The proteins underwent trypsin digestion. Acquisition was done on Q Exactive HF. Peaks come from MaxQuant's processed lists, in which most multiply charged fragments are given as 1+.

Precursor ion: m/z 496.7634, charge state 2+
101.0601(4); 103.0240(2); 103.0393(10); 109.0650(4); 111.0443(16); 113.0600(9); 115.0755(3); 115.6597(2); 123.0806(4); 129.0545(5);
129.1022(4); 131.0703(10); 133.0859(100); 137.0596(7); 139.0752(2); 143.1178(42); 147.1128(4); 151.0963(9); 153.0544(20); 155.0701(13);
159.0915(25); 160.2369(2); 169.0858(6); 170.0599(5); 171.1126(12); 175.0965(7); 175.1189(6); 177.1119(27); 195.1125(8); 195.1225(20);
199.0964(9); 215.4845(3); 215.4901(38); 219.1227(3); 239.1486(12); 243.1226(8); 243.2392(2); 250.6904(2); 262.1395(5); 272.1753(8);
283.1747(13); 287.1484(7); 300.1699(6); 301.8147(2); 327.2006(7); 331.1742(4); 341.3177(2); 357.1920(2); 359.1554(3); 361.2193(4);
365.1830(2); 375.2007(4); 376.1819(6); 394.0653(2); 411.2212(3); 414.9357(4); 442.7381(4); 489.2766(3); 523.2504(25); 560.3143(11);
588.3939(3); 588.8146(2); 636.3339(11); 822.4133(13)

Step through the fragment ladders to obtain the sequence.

The 2+ precursor ion, m/z 496.7634, has neutral mass 991.512 Da.

Starting from water plus a proton (19.018), the y series reads from the C-terminus:
y1 147.1128: +128.0950 = K
y2 262.1395: +115.0267 = D
y3 376.1819: +114.0424 = N
y4 523.2504: +147.0685 = F
y5 636.3339: +113.0835 = L/I
y6 822.4133: +186.0794 = W
Remaining mass between the last y ion and MH+: 170.11 = possibly A + V, or G + L/I

Here is the b series, read from the N-terminus and starting from a proton (1.007):
b2 171.1126: +170.1053 = possibly A + V, or G + L/I
b3 357.1920: +186.0794 = W

Putting the steps together: <170.1053>WLFNDK. This is not a full sequence. L is written for L/I.

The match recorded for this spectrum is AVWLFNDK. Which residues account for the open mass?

170.1053: AV, 170.106 by calculation
Calculated mass 991.513 Da; observed 991.512 Da.

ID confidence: 99%
Peaks accounted for: 143.1178 -> a2, 159.0915 -> W immonium, 523.2504 -> y4, 822.4133 -> y6, 171.1126 -> b2, 636.3339 -> y5, 376.1819 -> y3, 262.1395 -> y2, 375.2007 -> LFN internal, 129.1022 -> y1-18, 147.1128 -> y1, 359.1554 -> y3-17, 357.1920 -> b3